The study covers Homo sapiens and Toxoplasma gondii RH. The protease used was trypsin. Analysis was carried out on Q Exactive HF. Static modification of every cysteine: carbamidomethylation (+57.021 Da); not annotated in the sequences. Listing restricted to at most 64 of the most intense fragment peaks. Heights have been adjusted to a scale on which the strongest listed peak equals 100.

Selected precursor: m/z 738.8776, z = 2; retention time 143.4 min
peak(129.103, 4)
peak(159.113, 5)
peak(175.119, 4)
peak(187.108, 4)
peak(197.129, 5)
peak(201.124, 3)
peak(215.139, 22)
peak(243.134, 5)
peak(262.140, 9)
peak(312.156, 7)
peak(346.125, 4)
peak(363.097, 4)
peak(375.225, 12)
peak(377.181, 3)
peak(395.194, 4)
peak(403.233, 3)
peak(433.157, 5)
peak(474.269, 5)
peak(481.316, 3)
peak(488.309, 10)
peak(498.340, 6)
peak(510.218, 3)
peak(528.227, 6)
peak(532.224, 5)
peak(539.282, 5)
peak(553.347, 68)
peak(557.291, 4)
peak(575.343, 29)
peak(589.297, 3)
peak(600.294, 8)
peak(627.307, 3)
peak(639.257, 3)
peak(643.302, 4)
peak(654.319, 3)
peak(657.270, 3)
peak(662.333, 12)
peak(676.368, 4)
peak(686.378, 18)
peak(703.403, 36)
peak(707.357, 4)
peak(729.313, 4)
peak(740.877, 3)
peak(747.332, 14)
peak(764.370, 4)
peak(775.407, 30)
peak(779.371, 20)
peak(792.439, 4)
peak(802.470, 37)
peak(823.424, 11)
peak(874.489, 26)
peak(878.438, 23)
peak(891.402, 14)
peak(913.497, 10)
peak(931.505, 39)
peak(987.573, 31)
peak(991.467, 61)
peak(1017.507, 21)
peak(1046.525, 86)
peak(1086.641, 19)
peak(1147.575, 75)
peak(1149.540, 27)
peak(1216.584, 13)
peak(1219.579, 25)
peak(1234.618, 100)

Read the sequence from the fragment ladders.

Precursor m/z 738.8776 at 2+ works out to 1475.741 Da neutral mass.

For the y series, read from the C-terminus and start from water plus a proton (19.018):
y2 262.140: +243.122 = possibly D + K, or R + S
y3 375.225: +113.085 = L/I
y4 488.309: +113.084 = L/I
y5 575.343: +87.034 = S
y6 703.403: +128.060 = Q
y7 802.470: +99.067 = V
y8 931.505: +129.035 = E
y9 1046.525: +115.020 = D
y10 1147.575: +101.050 = T
y11 1234.618: +87.043 = S
From the last y ion up to MH+: 242.13 = possibly E + L/I, or K + N

Reading, N- to C-terminus: <gap 242.13>STDEVQSLL<gap 243.122> (unresolved stretches are given as masses). Leu and Ile weigh the same, so both are written L.

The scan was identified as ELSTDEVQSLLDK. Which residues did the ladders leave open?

242.13: EL, 242.127 by calculation
243.122: DK, 243.122 by calculation
Its calculated mass is 1475.736 Da, and the precursor gives 1475.741.

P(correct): 99%
Ion assignments: 262.140 [y(2)] | 375.225 [y(3)] | 488.309 [y(4)] | 575.343 [y(5)] | 703.403 [y(6)] | 802.470 [y(7)] | 931.505 [y(8)] | 1046.525 [y(9)] | 1147.575 [y(10)] | 1234.618 [y(11)] | 243.134 [b(2)] | 129.103 [y(1)-H2O] | 686.378 [y(6)-NH3] | 913.497 [y(8)-H2O] | 1216.584 [y(11)-H2O] | 312.156 [b(3)-H2O] | 528.227 [b(5)-H2O] | 657.270 [b(6)-H2O] | 215.139 [a(2)] | 201.124 [int(LS)] | 346.125 [int(TDE)] | 433.157 [int(STDE)]